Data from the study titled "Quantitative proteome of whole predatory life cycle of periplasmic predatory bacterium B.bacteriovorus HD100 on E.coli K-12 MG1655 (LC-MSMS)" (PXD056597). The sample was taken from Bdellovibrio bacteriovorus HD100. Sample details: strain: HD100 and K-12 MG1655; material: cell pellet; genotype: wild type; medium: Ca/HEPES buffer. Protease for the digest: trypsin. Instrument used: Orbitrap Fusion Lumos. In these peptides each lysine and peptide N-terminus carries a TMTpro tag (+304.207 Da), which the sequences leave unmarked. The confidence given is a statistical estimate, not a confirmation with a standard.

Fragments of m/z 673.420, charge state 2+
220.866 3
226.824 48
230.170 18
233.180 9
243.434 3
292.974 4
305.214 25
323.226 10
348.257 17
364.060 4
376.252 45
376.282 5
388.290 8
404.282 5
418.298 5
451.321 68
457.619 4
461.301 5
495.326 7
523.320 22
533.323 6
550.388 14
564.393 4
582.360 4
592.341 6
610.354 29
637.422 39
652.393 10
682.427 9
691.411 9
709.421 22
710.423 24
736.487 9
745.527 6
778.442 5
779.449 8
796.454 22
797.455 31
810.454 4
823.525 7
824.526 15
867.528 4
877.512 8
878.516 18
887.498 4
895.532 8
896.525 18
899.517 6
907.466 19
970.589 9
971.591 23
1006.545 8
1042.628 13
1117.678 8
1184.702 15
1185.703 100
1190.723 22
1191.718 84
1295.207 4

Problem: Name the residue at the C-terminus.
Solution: Lysine, i.e. K.

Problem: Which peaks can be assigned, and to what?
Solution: 451.321 (y1), 550.388 (y2), 637.422 (y3), 736.487 (y4), 823.525 (y5), 970.589 (y6), 376.252 (b1), 523.320 (b2), 610.354 (b3), 709.421 (b4), 796.454 (b5), 592.341 (b3-H2O), 691.411 (b4-H2O), 778.442 (b5-H2O), 877.512 (b6-H2O), 348.257 (a1), 495.326 (a2), 582.360 (a3), 305.214 (whole tag)

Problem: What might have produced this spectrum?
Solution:
1. AFSVSVK [0.99]

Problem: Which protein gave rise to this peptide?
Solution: GTPase Era (era, Q6MLR4), residues 146 to 152.

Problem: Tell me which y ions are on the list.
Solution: y1, y2, y3, y4, y5 and y6.

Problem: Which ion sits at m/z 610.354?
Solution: m/z 610.354 is identified as b3, representing the first 3 residues (AFS), charge 1+.

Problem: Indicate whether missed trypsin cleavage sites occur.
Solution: Count: 0.